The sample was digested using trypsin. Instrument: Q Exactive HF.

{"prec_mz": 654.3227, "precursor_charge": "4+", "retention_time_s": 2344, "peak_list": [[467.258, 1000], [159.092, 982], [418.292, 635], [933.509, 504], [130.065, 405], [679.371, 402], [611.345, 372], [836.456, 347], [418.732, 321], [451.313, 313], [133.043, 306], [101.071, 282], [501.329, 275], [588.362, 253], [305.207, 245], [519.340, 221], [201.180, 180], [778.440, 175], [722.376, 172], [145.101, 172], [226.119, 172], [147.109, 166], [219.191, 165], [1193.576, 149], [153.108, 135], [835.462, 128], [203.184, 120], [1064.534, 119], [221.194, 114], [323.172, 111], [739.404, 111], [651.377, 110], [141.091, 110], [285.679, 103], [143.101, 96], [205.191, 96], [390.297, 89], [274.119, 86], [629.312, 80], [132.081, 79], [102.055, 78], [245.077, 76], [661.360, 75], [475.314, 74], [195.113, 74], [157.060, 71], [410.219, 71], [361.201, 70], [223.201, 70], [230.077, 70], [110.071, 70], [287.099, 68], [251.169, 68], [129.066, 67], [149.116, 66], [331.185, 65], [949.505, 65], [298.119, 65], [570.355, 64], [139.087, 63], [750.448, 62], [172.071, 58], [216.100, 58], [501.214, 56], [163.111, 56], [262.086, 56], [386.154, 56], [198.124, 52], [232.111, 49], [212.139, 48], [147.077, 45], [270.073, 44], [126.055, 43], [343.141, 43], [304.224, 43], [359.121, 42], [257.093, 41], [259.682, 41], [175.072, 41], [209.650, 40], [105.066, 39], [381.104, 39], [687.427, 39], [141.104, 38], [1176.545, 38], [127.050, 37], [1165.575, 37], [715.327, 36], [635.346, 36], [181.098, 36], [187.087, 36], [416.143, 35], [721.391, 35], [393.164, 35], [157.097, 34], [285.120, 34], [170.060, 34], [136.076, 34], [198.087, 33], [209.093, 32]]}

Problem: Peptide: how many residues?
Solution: Its length is 17 residues.

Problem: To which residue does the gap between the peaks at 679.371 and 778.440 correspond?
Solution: The peaks are 99.069 apart, matching valine (V) with residue mass 99.068.

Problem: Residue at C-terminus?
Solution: K, that is, lysine.

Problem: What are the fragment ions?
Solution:
451.31  y1 +K[+304.2054]
611.35  y2 +C[+57.0215]
739.40  y3 +Q
836.46  y4 +P
418.73  y4++
933.51  y5 +P
467.26  y5++
418.29  b1 +[+304.2054]-L
519.34  b2 +T
679.37  b3 +C[+57.0215]
778.44  b4 +V
835.46  b5 +G
949.51  b6 +N
1064.53  b7 +D
1193.58  b8 +E
721.39  y3-H2O
722.38  y3-NH3
410.22  y4-NH3++
501.33  b2-H2O
661.36  b3-H2O
1176.55  b8-NH3
390.30  a1
651.38  a3
750.45  a4
1165.58  a8
147.08  int. SS-CO
157.06  int. SS-H2O
157.10  int. VG
172.07  int. GN
175.07  int. SS
195.11  int. PP
198.12  int. QP-CO
226.12  int. QP
230.08  int. ND
245.08  int. DE
262.09  int. TC[+57.0215]
274.12  int. WS
287.10  int. GND
323.17  int. QPP
359.12  int. NDE
416.14  int. GNDE
101.07  immonium Q
102.06  immonium E
133.04  immonium C(cam)
159.09  immonium W

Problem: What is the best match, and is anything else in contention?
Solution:
1) [+304.2054]-LTC[+57.0215]VGNDEWSSQPPQC[+57.0215]K[+304.2054] | 99%

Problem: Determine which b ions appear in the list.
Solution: b1, b2, b3, b4, b5, b6, b7 and b8.

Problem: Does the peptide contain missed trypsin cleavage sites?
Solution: No.

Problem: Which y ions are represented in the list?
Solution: y1, y2, y3, y4 and y5.

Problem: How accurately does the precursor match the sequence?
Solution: The m/z should be 654.3267 in theory, so the error is -6.1 ppm.